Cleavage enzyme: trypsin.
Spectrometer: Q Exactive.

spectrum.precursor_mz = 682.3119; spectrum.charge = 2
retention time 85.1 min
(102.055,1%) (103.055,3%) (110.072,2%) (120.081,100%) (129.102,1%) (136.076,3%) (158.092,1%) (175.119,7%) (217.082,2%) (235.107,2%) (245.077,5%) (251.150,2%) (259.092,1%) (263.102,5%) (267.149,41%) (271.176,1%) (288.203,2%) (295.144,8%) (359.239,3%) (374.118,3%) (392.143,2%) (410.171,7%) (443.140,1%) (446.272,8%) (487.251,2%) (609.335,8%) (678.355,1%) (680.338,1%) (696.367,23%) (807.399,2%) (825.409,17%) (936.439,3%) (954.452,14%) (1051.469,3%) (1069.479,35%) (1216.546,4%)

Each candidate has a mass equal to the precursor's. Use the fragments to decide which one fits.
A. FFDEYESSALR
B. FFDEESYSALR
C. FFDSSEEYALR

FFDEESYSALR, listed as B. Count the b and y ions that match: 10 for A, 12 for B and 8 for C.

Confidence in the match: 99%
Fragment assignments:
102.06  imm E
120.08  imm F
136.08  imm Y
158.09  y1-NH3
175.12  y1
217.08  int(ES)
235.11  int(FD-CO)
245.08  int(DE)
259.09  int(EE)
263.10  int(FD)
267.15  a2
271.18  y2-NH3
288.20  y2
295.14  b2
359.24  y3
374.12  int(DEE)
392.14  int(FDE)
410.17  b3
446.27  y4
609.34  y5
678.36  y6-H2O
696.37  y6
807.40  y7-H2O
825.41  y7
936.44  y8-H2O
954.45  y8
1051.47  y9-H2O
1069.48  y9
1216.55  y10